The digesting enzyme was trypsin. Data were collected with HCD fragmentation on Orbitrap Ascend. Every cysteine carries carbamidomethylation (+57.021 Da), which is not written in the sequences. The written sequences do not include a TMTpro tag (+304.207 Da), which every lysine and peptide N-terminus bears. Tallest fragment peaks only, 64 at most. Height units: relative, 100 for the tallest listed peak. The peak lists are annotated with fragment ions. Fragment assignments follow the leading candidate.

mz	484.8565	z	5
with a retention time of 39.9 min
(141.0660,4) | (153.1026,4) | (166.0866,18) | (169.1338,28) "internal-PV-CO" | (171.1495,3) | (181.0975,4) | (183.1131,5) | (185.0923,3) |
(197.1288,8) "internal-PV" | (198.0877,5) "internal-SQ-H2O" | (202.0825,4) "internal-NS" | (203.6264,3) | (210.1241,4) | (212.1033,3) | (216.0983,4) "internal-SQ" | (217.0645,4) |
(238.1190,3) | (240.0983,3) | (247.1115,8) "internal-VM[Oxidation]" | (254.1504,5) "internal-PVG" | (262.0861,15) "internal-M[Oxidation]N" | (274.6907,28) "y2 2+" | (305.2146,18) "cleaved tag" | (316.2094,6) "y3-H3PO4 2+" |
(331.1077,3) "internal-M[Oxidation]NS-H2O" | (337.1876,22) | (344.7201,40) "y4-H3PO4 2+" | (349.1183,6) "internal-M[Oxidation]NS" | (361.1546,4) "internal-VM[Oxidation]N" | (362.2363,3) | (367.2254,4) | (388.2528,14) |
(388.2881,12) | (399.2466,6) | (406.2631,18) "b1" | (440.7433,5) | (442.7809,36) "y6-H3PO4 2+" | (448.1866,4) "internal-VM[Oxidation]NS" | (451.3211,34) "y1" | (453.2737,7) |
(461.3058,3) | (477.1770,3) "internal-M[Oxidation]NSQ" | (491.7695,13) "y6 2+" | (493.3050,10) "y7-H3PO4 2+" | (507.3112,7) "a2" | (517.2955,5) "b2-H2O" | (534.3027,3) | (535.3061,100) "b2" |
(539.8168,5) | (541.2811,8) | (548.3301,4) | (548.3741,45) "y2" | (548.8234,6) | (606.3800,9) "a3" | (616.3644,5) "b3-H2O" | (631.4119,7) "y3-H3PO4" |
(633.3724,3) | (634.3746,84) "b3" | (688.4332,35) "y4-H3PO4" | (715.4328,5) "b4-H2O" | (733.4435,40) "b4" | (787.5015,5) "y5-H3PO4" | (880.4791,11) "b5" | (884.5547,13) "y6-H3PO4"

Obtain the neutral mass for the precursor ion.
The calculation (m/z − 1.00728) × 5 returns 2419.246 Da.

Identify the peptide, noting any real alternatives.
1. TEVVM[Oxidation]NSQQTPVGT[Phospho]PK [0.90]

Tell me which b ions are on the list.
b1, b2, b3, b4 and b5.

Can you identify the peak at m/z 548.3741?
m/z 548.3741 is y2: the last 2 residues (PK), charge 1+.